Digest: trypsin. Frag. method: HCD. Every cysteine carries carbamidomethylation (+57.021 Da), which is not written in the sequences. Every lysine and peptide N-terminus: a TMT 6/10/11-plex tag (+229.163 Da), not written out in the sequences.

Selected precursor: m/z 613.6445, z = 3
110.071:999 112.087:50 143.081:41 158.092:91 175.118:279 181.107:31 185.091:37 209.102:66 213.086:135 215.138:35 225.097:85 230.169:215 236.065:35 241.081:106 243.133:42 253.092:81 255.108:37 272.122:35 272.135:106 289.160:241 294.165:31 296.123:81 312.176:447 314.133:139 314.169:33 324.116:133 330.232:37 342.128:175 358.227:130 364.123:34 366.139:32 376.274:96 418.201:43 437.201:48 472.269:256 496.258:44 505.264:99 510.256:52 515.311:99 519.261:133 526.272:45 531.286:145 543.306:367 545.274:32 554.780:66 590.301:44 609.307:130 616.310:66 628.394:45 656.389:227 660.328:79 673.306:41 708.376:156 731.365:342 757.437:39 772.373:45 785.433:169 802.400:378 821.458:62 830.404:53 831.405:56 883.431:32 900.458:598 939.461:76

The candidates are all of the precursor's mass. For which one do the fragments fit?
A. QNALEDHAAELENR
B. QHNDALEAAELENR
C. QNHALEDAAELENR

QNALEDHAAELENR, option A.

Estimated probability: 99%
Peak labels: {"H immonium": 110.071, "R-NH3 immonium": 112.087, "int AA": 143.081, "y1-NH3+": 158.092, "y1+": 175.118, "int HA-CO": 181.107, "int HA": 209.102, "int LE-CO": 215.138, "int DH-CO": 225.097, "whole tag": 230.169, "int LE": 243.133, "int DH": 253.092, "int AAE": 272.122, "y2-NH3+": 272.135, "y2+": 289.160, "int ALE": 314.169, "a1+": 330.232, "b1+": 358.227, "y3+": 418.201, "b2+": 472.269, "b7-H2O++": 510.256, "a3+": 515.311, "b7++": 519.261, "y4+": 531.286, "b3+": 543.306, "b8++": 554.780, "b9++": 590.301, "a4+": 628.394, "b4+": 656.389, "y5+": 660.328, "y6+": 731.365, "a5+": 757.437, "b5+": 785.433, "y7+": 802.400, "b6-NH3+": 883.431, "b6+": 900.458, "y8+": 939.461}